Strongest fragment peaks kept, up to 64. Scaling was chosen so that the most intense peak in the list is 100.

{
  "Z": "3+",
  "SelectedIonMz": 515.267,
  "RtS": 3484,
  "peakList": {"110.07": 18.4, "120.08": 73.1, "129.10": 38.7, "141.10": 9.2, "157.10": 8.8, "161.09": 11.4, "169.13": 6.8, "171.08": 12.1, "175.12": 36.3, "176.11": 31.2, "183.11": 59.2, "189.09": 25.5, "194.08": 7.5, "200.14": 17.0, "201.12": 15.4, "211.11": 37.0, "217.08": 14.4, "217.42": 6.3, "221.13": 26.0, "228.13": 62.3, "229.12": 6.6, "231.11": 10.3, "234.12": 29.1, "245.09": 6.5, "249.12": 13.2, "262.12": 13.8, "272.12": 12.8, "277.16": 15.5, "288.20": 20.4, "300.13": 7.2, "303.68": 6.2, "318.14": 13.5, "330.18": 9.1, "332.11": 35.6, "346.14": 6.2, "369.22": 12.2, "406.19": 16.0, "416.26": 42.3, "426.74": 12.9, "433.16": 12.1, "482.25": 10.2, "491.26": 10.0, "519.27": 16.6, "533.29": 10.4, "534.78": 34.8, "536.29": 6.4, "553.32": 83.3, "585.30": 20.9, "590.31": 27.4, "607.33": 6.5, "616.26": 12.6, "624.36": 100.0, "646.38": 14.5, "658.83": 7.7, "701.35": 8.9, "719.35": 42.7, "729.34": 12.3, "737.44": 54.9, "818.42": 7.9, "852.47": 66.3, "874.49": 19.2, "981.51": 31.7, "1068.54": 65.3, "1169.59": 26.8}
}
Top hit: LNFTSEDLAHQIR
Est. probability: 0.99
Lower-ranked matches: none
Chemical formula: C67H106N20O22
Calculated mass: 1542.7791 Da
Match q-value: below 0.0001
Peak assignments:
175.12  y1
288.20  y2
416.26  y3
553.32  y4
277.16  y4^2
624.36  y5
737.44  y6
369.22  y6^2
852.47  y7
426.74  y7^2
981.51  y8
491.26  y8^2
1068.54  y9
534.78  y9^2
1169.59  y10
585.30  y10^2
658.83  y11^2
228.13  b2
536.29  y4-17
607.33  y5-17
482.25  y8-18^2
211.11  b2-17
200.14  a2
161.09  int(TS-28)
171.08  int(TS-18)
189.09  int(TS)
201.12  int(DL-28)
221.13  int(FT-28)
229.12  int(DL)
231.11  int(FT-18)
234.12  int(NF-28)
249.12  int(FT)
262.12  int(NF)
332.11  int(SED)
433.16  int(TSED)
110.07  imm(H)
120.08  imm(F)
Probable second peptide in the scan: GKDDAELVEALC(+57.02)AR (3+, m/z 516.25): y3 406.19, y4 519.27, y5 590.31, b6 616.26, y6 719.35, b7 729.34, y7 818.42

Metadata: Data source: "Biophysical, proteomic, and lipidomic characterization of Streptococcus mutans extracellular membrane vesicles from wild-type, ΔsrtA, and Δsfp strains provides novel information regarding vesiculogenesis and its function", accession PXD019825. Organism of origin: Streptococcus mutans serotype C. The sample: material: cytoplasmic membrane; medium: Terleckyj defined medium; genotype: wild type. The proteins underwent trypsin digestion. Source instrument: Q Exactive HF.